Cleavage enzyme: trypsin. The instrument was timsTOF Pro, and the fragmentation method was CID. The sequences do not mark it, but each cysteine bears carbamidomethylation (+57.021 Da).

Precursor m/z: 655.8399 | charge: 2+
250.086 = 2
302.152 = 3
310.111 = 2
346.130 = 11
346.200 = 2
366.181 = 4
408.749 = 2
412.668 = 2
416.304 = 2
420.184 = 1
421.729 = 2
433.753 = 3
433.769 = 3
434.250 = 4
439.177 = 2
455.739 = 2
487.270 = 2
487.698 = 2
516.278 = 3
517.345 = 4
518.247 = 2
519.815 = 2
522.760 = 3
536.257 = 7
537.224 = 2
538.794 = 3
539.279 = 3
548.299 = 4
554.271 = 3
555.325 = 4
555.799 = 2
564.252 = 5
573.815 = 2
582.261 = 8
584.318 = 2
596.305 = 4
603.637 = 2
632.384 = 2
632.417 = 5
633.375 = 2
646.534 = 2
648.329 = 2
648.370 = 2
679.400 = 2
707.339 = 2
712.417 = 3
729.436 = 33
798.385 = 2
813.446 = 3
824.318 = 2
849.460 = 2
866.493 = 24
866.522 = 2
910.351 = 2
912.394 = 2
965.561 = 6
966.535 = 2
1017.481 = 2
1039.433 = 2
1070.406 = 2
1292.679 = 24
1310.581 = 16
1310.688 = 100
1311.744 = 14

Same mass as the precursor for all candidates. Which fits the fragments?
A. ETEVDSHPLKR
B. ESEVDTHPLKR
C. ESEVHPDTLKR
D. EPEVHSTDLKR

C = ESEVHPDTLKR.

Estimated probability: 99%
Peak labels: {"b3+": 346.130, "int EVH": 366.181, "y3+": 416.304, "y7++": 433.753, "y4+": 517.345, "y9-H2O++": 538.794, "int PDTLK": 555.325, "b5-H2O+": 564.252, "b5+": 582.261, "y5+": 632.384, "y6-NH3+": 712.417, "y6+": 729.436, "y7-NH3+": 849.460, "y7+": 866.493, "y8+": 965.561, "parent+": 1310.688}